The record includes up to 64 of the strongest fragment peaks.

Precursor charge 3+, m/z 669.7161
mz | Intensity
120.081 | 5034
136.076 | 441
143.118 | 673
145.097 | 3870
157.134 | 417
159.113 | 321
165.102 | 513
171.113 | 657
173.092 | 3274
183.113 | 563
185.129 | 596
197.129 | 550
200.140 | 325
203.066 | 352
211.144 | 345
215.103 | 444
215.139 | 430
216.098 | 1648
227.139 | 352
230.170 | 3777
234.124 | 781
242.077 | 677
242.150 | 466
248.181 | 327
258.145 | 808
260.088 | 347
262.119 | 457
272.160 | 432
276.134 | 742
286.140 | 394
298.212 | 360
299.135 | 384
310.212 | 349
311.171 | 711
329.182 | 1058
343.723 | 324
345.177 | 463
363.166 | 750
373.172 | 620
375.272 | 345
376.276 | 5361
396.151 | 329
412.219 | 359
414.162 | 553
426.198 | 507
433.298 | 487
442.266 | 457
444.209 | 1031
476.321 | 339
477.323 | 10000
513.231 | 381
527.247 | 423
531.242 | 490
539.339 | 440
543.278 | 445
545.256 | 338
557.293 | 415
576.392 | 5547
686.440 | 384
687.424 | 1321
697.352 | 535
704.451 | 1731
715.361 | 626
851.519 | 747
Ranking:
1) TAVDSGIALLTNFQVTK[TMT6plex] - 95%
Calculated monoisotopic mass: 2006.1251 Da
Share of listed intensity explained: 85%
Bonds covered: 9 of 16
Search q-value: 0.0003
Source protein: Carbamoyl-phosphate synthase [ammonia], mitochondrial (Cps1, Q8C196)
Protein positions: 1455-1471
Species: Mus musculus
Residues whose order the peaks leave open: T1-A2, D4-G6, I7-A8, L9-N12
Peak annotations:
120.081,F immonium
143.118,internal AV-CO
145.097,a2
157.134,internal IA-CO
171.113,internal AV
173.092,b2
185.129,internal IA
197.129,internal LT-H2O
203.066,internal DS
215.103,internal VD
215.139,internal LT
216.098,internal TN
230.170,whole tag
234.124,internal NF-CO
242.077,internal DSG-H2O
242.150,internal GIA
258.145,internal SGI
260.088,internal DSG
262.119,internal NF
272.160,b3
276.134,internal FQ
286.140,internal AVD
298.212,internal IAL
311.171,internal LTN-H2O
329.182,internal LTN
343.723,y4-H2O^2
363.166,internal TNF
373.172,internal AVDS
376.276,y1
442.266,internal LLTN
477.323,y2
513.231,b6-H2O
531.242,b6
576.392,y3
686.440,y4-H2O
687.424,y4-NH3
697.352,b8-H2O
704.451,y4
715.361,b8
851.519,y5

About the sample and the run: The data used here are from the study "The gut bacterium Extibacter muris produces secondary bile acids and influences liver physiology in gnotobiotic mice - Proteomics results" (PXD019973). The sample originates from Mus musculus. Liver lysed in urea/CHAPS buffer, desalted, TMT-10-plex labelled; nano-UPLC (C18, 150 min gradient) on Q Exactive HF; search against mouse UniProt in ProteomeDiscoverer 2.2. Experimental condition: material: liver. enzyme=trypsin. The peptides were measured on Q Exactive HF.